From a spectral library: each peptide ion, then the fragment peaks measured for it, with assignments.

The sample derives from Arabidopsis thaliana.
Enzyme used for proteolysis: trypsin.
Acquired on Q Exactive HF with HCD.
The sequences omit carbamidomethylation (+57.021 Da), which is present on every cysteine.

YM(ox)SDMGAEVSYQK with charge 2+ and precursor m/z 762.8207
1) 230.081 ; intensité 100
2) 1214.545 ; intensité 65 (y11)
3) 209.206 ; intensité 53
4) 136.075 ; intensité 51 (imm(Y))
5) 311.107 ; intensité 37 (b2)
6) 525.266 ; intensité 36 (y4)
7) 881.433 ; intensité 34 (y8)
8) 1012.478 ; intensité 23 (y9)
9) 219.113 ; intensité 22
10) 302.071 ; intensité 12
11) 147.113 ; intensité 12 (y1)
12) 513.166 ; intensité 10 (b4)
13) 624.334 ; intensité 10 (y5)
14) 438.234 ; intensité 9 (y3)
15) 358.210 ; intensité 9
16) 247.107 ; intensité 8 (b2-CH4SO)
17) 275.173 ; intensité 8 (y2)
18) 130.086 ; intensité 7 (y1-NH3)
19) 660.310 ; intensité 7
20) 235.073 ; intensité 7 (int. M(ox)S)
21) 1430.113 ; intensité 7
22) 257.161 ; intensité 7 (y2-H2O)
23) 683.210 ; intensité 6 (b6-H2O)
24) 290.176 ; intensité 6
Estimated confidence: very strong

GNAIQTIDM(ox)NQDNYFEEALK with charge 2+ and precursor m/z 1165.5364
1) 243.109 ; intensité 100 (b3)
2) 1632.676 ; intensité 40 (y13)
3) 1614.755 ; intensité 35
4) 356.192 ; intensité 33 (b4)
5) 208.890 ; intensité 27
6) 331.234 ; intensité 25 (y3)
7) 589.319 ; intensité 23 (y5)
8) 460.276 ; intensité 23 (y4)
9) 328.199 ; intensité 23 (a4)
10) 736.388 ; intensité 22 (y6)
11) 172.072 ; intensité 21 (b2)
12) 1453.663 ; intensité 20 (y12-CH4SO)
13) 585.299 ; intensité 19 (b6)
14) 680.373 ; intensité 18 (b7-H2O)
15) 311.171 ; intensité 18
16) 1128.521 ; intensité 17 (y9)
17) 147.113 ; intensité 17 (y1)
18) 439.228 ; intensité 16
19) 1370.625 ; intensité 15 (y11)
20) 1013.492 ; intensité 15 (y8)
21) 260.197 ; intensité 15 (y2)
22) 1846.809 ; intensité 14 (y15)
23) 1517.656 ; intensité 13 (y12)
24) 171.113 ; intensité 13
25) 120.081 ; intensité 13 (imm(F))
26) 359.199 ; intensité 13
27) 1256.580 ; intensité 13 (y10)
28) 1745.766 ; intensité 12 (y14)
29) 240.135 ; intensité 12
30) 258.146 ; intensité 12
31) 681.360 ; intensité 12 (b7-NH3)
32) 1568.686 ; intensité 11 (y13-CH4SO)
33) 698.386 ; intensité 11 (b7)
34) 567.294 ; intensité 10 (b6-H2O)
35) 899.452 ; intensité 10 (y7)
36) 568.273 ; intensité 10 (b6-NH3)
37) 330.167 ; intensité 10 (int. TID)
38) 301.975 ; intensité 10
39) 129.103 ; intensité 10 (y1-H2O)
40) 727.338 ; intensité 9
Estimated confidence: very strong